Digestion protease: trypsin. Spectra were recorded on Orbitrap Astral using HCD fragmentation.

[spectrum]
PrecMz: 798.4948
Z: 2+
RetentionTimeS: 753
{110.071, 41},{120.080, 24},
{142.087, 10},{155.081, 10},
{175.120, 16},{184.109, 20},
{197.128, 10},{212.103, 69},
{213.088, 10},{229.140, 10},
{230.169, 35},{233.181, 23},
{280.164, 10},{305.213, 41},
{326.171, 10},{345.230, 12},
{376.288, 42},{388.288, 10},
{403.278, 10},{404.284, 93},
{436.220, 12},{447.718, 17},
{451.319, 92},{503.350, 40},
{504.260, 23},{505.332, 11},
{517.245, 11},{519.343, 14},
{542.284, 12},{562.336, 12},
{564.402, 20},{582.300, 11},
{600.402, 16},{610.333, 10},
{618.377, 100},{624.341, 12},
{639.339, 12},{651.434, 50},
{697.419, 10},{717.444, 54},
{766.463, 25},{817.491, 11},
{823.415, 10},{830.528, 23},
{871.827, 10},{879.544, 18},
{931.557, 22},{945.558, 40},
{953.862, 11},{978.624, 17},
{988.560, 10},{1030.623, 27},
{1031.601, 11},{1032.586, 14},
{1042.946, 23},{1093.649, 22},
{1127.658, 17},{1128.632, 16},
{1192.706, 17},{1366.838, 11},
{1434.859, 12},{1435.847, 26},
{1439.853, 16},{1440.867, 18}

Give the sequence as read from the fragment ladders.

For the precursor at m/z 798.4948 in charge state 2+, the neutral mass is 1594.975 Da.

The y ions, taken from the C-terminus, build up from water plus a proton (19.018):
y1 451.319: +432.301 = K(+304.21)
y2 564.402: +113.083 = L/I
y3 651.434: +87.032 = S
y4 766.463: +115.029 = D
y5 879.544: +113.081 = L/I
y7 1093.649: +214.105 = maybe D + V; order not shown
y8 1192.706: +99.057 = V
Remaining mass between the last y ion and MH+: 403.28 = V with the terminal +304.21

For the b series, read from the N-terminus and start from a proton (1.007):
b1 404.284: +403.277 = V with the terminal +304.21
b2 503.350: +99.066 = V
b3 618.377: +115.027 = D
b4 717.444: +99.067 = V
b5 830.528: +113.084 = L/I
b6 945.558: +115.030 = D
b7 1032.586: +87.028 = S
Going from the last b ion to the whole peptide (MH+ minus water): 545.39 = maybe K(+304.21) + L/I; order not shown

The peptide comes out as [+304.2071]-VVDVLDSIK[+304.2071], calculated mass 1594.979 Da. Caveat: nothing in these steps tells L from I.

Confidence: firm, 99%
Marked peaks: cleaved tag 305.213 | a1 376.288 | b1 404.284 | y1 451.319 | b2 503.350 | y2 564.402 | b3 618.377 | y3 651.434 | b4 717.444 | y4 766.463 | b5 830.528 | y5 879.544 | b6 945.558 | b7 1032.586 | y7 1093.649 | b8-H2O 1127.658 | y8 1192.706